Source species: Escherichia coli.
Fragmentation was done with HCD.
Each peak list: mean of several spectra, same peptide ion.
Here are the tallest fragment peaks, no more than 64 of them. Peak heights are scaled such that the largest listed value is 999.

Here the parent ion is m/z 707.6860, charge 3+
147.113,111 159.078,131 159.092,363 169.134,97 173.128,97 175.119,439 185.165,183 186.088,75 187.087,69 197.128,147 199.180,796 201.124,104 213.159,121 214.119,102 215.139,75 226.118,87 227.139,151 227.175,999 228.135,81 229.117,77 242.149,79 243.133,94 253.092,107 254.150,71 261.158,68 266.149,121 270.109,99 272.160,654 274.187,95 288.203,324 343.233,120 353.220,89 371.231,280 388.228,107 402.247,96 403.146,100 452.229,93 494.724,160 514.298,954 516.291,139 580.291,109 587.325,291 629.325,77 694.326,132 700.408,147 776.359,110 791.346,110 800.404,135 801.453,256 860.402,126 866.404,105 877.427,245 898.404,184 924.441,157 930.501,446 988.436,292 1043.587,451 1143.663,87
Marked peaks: b2 = 227.18, y4 = 514.30, a2 = 199.18, y1 = 175.12, imm(W) = 159.09, y2 = 288.20, y8 = 988.44, y15 2+ = 898.40, int LV-CO = 185.17, y8 2+ = 494.72, y8-CH4SO = 924.44, int VP = 197.13, int PPAWQN = 694.33, int LV = 213.16, int PPA = 266.15, y6 = 776.36, int PPAWQ = 580.29, y15-CH4SO 2+ = 866.40, int VP-CO = 169.13, int EL = 243.13, int PPAW = 452.23, y5 = 629.33, int EL-CO = 215.14
Proposed peptide: LLVPPAWQNNPDM[+15.9949]DPELR
Estimated confidence: probable
Lower-ranked matches: none found
PTMs: oxidation on M13
Elemental formula: C94H145N25O29S
Explained intensity: 53%
Bond coverage: 8 of 17
Species: Escherichia coli